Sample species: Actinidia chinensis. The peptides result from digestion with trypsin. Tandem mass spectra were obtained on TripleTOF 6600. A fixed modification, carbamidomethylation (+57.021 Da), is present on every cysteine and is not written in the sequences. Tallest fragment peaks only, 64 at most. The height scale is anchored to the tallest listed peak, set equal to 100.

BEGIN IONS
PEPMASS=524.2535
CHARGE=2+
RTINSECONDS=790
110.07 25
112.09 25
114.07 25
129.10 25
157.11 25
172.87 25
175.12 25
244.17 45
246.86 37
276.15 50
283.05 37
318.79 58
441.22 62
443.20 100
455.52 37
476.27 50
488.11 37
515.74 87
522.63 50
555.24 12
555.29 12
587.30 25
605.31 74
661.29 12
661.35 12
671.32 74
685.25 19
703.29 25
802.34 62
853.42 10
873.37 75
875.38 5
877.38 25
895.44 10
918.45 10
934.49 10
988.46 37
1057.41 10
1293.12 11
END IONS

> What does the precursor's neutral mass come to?
1046.492 Da [(m/z − 1.00728) × 2].

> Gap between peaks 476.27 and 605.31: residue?
gap=129.04; residue=glutamate (E); residue mass=129.04

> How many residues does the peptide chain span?
9 residues long.

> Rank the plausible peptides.
RGNDEVMAR [99%]

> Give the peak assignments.
Imm-R-NH3 = 112.09, y1-H2O = 157.11, y1 = 175.12, b4 = 443.20, y4 = 476.27, p-NH3^2 = 515.74, y5-H2O = 587.30, y5 = 605.31, b6 = 671.32, b7 = 802.34, b8 = 873.37

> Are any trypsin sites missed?
1 missed: after R1.

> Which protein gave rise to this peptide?
aconitate hydratase (CEY00_Acc26328, A0A2R6PTB4), residues 815 to 823 (shared; other genes: 3).

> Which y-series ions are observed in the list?
y1, y4 and y5.

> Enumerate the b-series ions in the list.
b4, b6, b7 and b8.